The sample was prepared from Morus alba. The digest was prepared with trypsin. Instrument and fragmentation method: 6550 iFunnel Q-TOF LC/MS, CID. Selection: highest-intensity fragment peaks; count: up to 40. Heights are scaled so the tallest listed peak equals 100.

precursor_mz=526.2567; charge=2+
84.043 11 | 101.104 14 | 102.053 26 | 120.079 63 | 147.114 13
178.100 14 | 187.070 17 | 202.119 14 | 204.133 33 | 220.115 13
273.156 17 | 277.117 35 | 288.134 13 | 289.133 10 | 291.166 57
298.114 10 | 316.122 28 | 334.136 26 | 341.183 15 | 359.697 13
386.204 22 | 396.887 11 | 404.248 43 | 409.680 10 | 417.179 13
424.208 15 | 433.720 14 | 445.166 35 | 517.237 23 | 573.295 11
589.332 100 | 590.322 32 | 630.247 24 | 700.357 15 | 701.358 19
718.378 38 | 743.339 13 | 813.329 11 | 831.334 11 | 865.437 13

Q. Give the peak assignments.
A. 84.043 = imm. E-H2O, 102.053 = a1, 120.079 = imm. F, 147.114 = y1, 187.070 = b2, 204.133 = y2, 273.156 = y3-H2O, 277.117 = int. FE, 291.166 = y3, 334.136 = b3, 359.697 = y7^2, 386.204 = int. GQIS, 404.248 = y4, 445.166 = b4-H2O, 589.332 = y6, 630.247 = b6-H2O, 700.357 = y7-H2O, 701.358 = y7-NH3, 718.378 = y7, 743.339 = b7-H2O, 865.437 = y8

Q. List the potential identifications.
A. EGFEGQISGK (99%)

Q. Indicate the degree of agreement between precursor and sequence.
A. From the calculated m/z, 526.2564, an error of +0.6 ppm follows.

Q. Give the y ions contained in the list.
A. y1, y2, y3, y4, y6, y7 and y8.

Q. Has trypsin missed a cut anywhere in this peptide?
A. None present.